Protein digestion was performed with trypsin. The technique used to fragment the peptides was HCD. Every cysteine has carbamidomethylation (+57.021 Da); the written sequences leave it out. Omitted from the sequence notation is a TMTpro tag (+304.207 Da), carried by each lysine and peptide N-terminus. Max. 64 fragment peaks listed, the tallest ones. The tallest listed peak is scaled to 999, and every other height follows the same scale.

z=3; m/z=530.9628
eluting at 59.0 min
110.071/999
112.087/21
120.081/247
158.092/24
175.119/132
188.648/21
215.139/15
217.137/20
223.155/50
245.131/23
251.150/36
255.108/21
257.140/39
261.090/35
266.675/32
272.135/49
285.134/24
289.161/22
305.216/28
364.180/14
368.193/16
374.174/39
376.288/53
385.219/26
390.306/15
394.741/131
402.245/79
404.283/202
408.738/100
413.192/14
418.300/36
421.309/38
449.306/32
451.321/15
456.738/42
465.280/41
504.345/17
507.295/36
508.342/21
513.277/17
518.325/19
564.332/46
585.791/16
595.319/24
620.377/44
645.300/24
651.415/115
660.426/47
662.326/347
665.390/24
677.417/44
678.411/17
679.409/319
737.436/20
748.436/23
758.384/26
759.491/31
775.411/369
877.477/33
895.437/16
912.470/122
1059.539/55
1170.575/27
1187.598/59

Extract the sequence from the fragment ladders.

Charge 3+ and m/z 530.9628 put the neutral mass of the precursor at 1589.867 Da.

In the y series, reading runs from the C-terminus and begins at water plus a proton (19.018):
y1 175.119: +156.101 = R
y2 289.161: +114.042 = N
y3 402.245: +113.084 = L/I
y5 662.326: +260.081 = a gap consistent with E + M
y6 775.411: +113.085 = L/I
y7 912.470: +137.059 = H
y8 1059.539: +147.069 = F
y9 1187.598: +128.059 = Q
From: last y ion; to: whole peptide (MH+); difference: 403.28 = V with the terminal +304.21

b series, reading in from the N-terminus, initial value a proton (1.007):
b1 404.283: +403.276 = V with the terminal +304.21
b3 679.409: +275.126 = a gap consistent with F + Q

What the steps support is VQFHL(260.081 Da)LNR; they leave the rest open. Read L as L or I.

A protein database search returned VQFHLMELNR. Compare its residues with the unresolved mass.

260.081 Da is ME, whose residues add up to 260.083.
Its calculated mass is 1589.867 Da, and the precursor gives 1589.867.

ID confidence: 99%
Peak annotations:
H immonium: 110.071
R-NH3 immonium: 112.087
F immonium: 120.081
y1-NH3+: 158.092
y1+: 175.119
int LM-CO: 217.137
int HL-CO: 223.155
int LM: 245.131
int HL: 251.150
y4-H2O++: 257.140
int ME: 261.090
y2-NH3+: 272.135
int FH: 285.134
y2+: 289.161
tag ion: 305.216
int LME: 374.174
a1+: 376.288
y3-NH3+: 385.219
y3+: 402.245
b1+: 404.283
b4++: 408.738
int QFH: 413.192
y7++: 456.738
b5++: 465.280
a2+: 504.345
y4-H2O+: 513.277
y9-NH3++: 585.791
b7++: 595.319
y5-NH3+: 645.300
a3+: 651.415
y5+: 662.326
b3+: 679.409
y6-NH3+: 758.384
y6+: 775.411
y7-NH3+: 895.437
y7+: 912.470
y8+: 1059.539
y9-NH3+: 1170.575
y9+: 1187.598